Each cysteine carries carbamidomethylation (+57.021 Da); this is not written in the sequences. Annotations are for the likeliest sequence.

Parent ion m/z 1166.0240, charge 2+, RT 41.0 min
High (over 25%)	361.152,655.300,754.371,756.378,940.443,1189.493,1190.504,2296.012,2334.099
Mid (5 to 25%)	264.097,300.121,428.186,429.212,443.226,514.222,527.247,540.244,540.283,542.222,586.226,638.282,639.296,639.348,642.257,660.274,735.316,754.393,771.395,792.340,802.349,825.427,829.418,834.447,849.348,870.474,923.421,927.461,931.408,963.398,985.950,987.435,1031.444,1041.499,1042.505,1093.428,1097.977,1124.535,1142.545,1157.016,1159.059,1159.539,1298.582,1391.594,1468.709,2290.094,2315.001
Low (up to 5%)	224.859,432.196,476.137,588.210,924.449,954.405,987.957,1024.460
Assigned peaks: 264.10 y2 +NM, 361.15 y3 +P, 735.32 y6 +PNY, 792.34 y7 +G, 849.35 y8 +G, 963.40 y10 +GG, 1189.49 y12 +PE, 1391.59 y14 +TT, 300.12 b3 +DPS, 428.19 b4 +Q, 542.22 b5 +N, 655.30 b6 +I, 754.37 b7 +V, 940.44 b8 +W, 1041.50 b9 +T, 1142.55 b10 +T, 638.28 b6-NH3, 923.42 b8-NH3, 1024.46 b9-NH3, 1124.54 b10-H2O, 514.22 a5, 1157.02 prec-H2O²⁺, 443.23 int SQNI, 639.35 int PSQNIV, 1042.51 b9 isotope
First choice: DPSQNIVWTTPEGGGGPNYPNM - 99%
Modified residues: none
Calculated mass: 2330.0274 Da
Precursor mass error: +2.6 ppm
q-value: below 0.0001
From protein: Electron transfer flavoprotein-ubiquinone oxidoreductase (fzeA, A0A0H3C7Z9)
Protein positions: 537-558
Species: Caulobacter vibrioides
Order not shown by the fragments: D1-S3, P11-E12, P17-Y19, N21-M22

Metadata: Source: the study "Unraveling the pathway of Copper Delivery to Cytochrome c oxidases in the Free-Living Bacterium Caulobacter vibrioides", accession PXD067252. Organism of origin: Caulobacter vibrioides NA1000. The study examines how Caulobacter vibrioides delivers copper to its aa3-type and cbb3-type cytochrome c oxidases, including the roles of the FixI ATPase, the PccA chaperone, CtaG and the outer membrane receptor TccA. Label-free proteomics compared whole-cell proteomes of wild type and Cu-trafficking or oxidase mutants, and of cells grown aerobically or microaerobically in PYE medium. Experimental condition: strain: NA1000; material: whole cells. The peptides come from proteins digested with trypsin. Source instrument: timsTOF Pro.